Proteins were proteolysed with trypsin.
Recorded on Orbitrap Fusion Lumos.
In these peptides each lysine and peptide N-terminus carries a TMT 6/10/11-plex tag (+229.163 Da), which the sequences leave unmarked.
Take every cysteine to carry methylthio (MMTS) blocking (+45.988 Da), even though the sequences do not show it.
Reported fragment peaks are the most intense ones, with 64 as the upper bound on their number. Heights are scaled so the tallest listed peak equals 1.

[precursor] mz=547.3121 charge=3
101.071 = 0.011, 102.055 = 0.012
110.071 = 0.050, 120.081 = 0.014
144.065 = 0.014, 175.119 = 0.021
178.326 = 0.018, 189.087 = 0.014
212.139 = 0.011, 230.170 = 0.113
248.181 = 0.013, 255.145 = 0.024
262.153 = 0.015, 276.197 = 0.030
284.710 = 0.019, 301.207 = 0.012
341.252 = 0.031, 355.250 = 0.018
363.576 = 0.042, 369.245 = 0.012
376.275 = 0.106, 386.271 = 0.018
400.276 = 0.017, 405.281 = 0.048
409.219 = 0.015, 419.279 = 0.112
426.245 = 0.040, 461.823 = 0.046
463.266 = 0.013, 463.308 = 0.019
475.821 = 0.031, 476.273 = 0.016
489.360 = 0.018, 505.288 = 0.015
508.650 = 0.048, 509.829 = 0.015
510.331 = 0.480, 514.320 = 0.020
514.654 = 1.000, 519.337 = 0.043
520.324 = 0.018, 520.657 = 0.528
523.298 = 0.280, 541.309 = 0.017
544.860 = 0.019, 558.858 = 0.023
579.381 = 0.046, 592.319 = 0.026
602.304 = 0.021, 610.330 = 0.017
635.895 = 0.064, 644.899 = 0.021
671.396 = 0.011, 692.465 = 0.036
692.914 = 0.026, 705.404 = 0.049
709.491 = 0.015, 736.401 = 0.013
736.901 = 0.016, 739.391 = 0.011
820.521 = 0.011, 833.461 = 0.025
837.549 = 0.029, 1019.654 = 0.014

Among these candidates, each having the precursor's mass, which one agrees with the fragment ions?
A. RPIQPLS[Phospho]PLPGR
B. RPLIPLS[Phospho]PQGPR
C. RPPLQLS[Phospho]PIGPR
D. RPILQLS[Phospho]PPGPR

Candidate D, RPILQLS[Phospho]PPGPR.

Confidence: confident
Peak assignments:
* 514.654 = precursor-H3PO4³⁺
* 510.331 = b7-H3PO4²⁺
* 523.298 = y5
* 230.170 = whole tag
* 419.279 = b5²⁺
* 635.895 = b10-H3PO4²⁺
* 705.404 = y7-H3PO4
* 579.381 = b3-NH3
* 426.245 = y4
* 692.465 = b4-NH3
* 475.821 = b6²⁺
* 837.549 = b5
* 592.319 = y6-H3PO4
* 833.461 = y8-H3PO4
* 255.145 = y2-NH3
* 558.858 = b8-H3PO4²⁺
* 175.119 = y1
* 355.250 = b4²⁺
* 386.271 = b1
* 541.309 = precursor-H2O³⁺
* 709.491 = b4
* 409.219 = y4-NH3
* 262.153 = y5²⁺
* 1019.654 = b7-H3PO4
* 101.071 = Imm-Q
* 820.521 = b5-NH3